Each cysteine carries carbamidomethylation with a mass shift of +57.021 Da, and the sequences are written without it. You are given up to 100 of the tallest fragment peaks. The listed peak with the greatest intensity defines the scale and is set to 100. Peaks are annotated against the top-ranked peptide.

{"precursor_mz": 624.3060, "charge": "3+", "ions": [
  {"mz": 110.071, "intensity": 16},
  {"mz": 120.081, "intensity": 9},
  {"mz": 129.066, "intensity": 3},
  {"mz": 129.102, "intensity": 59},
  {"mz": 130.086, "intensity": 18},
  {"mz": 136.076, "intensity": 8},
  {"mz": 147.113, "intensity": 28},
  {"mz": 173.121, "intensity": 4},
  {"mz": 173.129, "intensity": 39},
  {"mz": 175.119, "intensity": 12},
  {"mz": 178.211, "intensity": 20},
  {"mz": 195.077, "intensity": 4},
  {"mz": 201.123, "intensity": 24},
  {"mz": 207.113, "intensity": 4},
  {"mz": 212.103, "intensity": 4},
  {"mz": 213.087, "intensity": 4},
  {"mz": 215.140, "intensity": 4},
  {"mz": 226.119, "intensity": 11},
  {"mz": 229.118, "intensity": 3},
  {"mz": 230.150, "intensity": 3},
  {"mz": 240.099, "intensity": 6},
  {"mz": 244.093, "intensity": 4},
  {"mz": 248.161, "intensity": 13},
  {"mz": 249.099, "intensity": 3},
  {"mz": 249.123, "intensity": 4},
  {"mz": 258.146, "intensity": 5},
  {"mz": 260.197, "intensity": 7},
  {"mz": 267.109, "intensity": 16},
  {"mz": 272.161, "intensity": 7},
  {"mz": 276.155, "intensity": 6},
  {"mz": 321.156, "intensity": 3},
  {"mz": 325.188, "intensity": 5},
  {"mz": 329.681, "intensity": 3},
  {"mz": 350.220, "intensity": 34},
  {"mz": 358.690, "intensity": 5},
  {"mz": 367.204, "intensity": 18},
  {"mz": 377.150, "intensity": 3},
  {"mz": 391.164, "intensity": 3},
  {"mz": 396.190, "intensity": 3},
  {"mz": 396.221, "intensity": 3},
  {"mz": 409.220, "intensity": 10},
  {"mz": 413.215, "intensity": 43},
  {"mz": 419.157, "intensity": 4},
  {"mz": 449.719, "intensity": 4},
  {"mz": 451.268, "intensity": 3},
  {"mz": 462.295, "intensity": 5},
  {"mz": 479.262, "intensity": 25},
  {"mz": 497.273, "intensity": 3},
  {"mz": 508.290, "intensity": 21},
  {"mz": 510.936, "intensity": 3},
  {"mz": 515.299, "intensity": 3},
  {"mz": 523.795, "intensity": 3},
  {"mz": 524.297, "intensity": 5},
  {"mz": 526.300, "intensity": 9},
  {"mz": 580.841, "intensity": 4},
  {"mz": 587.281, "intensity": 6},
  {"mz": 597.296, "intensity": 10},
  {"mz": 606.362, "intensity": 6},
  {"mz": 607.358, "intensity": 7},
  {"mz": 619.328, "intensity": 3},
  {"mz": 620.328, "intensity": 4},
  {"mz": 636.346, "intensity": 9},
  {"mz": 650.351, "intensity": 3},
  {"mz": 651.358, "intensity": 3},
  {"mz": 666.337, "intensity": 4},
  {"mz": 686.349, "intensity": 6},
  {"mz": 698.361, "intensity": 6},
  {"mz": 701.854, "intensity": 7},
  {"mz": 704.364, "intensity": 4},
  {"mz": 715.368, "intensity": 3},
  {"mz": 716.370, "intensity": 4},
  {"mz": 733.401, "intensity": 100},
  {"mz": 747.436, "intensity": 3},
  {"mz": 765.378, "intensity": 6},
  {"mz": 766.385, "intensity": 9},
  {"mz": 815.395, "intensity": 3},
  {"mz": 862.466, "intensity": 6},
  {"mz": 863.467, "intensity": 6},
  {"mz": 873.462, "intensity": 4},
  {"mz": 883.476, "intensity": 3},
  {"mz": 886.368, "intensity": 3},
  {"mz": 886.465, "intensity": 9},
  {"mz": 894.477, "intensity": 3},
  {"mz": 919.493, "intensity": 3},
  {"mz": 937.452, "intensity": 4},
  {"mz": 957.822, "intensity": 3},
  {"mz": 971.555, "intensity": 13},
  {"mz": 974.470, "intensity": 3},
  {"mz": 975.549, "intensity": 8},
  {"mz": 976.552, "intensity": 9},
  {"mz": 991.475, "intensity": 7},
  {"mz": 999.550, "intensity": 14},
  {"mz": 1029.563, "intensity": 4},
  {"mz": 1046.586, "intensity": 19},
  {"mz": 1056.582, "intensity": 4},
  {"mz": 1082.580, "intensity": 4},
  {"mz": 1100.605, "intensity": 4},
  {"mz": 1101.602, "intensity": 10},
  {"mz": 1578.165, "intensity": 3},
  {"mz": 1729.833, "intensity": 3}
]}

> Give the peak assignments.
imm. F: 120.081
imm. Y: 136.076
y1: 175.119
a2: 249.123
y2-NH3: 321.156
internal PQV: 325.188
y6-NH3++: 358.690
y6++: 367.204
internal PQVA: 396.221
y3: 409.220
y4: 508.290
b5-H2O: 587.281
y5: 636.346
b6-H2O: 686.349
b6: 704.364
y6-NH3: 716.370
y6: 733.401
b7-H2O: 815.395
y8-CH4SO: 873.462
y8: 937.452
b9: 991.475

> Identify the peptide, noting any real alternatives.
1) EFKAEVETGM[Oxidation]PQVAYR (99%)

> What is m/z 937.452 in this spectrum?
Assignment for m/z 937.452: y8, i.e. the last 8 residues (GMPQVAYR), charge 1+.